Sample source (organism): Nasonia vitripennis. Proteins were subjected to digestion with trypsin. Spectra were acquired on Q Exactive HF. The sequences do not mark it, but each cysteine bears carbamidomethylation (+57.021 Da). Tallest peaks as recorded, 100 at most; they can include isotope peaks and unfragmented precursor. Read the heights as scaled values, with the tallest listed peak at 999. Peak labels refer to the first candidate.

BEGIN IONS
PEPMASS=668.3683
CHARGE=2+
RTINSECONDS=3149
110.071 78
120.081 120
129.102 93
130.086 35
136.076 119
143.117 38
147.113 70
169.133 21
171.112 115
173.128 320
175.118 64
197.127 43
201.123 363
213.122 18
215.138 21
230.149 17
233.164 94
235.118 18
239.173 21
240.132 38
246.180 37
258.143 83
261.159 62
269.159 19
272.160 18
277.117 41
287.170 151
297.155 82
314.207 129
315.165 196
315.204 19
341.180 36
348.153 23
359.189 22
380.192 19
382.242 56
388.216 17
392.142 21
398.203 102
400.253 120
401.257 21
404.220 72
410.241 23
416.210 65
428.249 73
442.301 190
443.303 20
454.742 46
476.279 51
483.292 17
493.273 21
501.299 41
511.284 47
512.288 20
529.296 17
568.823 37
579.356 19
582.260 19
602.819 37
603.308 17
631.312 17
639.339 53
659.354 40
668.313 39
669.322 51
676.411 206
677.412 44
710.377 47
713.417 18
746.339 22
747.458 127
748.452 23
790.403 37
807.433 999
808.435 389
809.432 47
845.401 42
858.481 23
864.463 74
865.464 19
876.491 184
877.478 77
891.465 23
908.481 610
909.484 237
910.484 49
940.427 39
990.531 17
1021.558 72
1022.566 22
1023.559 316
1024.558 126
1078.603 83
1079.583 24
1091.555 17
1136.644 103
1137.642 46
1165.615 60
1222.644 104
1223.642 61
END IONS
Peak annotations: 136.076 (immonium Y), 143.117 (a2), 171.112 (b2), 175.118 (y1), 197.127 (int. IT-H2O), 215.138 (int. IT), 230.149 (a3), 240.132 (b3-H2O), 258.143 (b3), 272.160 (int. GIT), 287.170 (a4), 297.155 (b4-H2O), 315.165 (b4), 359.189 (int. SGIT), 400.253 (a5), 401.257 (a5 M+1), 404.220 (y7²⁺), 410.241 (b5-H2O), 428.249 (b5), 454.742 (y8²⁺), 476.279 (y4), 501.299 (a6), 511.284 (y9²⁺), 529.296 (b6), 602.819 (y12-H2O²⁺), 603.308 (y12-NH3²⁺), 639.339 (y5), 659.354 (p-H2O²⁺), 710.377 (y6), 790.403 (y7-NH3), 807.433 (y7), 808.435 (y7 M+1), 809.432 (y7 M+2), 891.465 (y8-NH3), 908.481 (y8), 909.484 (y8 M+1), 910.484 (y8 M+2), 1021.558 (y9), 1022.566 (y9 M+1), 1165.615 (y11), 1222.644 (y12), 1223.642 (y12 M+1)
Top hit: IGSGITPAYTSLR [99%]
Modifications: none
Theoretical neutral mass: 1334.7194 Da
Explained intensity: 53%
Bond coverage: 10 of 12
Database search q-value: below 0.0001
Protein match: Cuticle protein 6 (A0A7M7HEC3)
Protein positions: 332-344
Neutral mass: 1334.722 Da
Looks chimeric with: SIIFEAPHPVVK, charge 2, m/z 668.88; its peaks: 147.113 (y1), 201.123 (b2), 246.180 (y2), 314.207 (b3), 442.301 (y4), 579.356 (y5), 676.411 (y6), 876.491 (y8), 1023.559 (y9), 1136.644 (y10)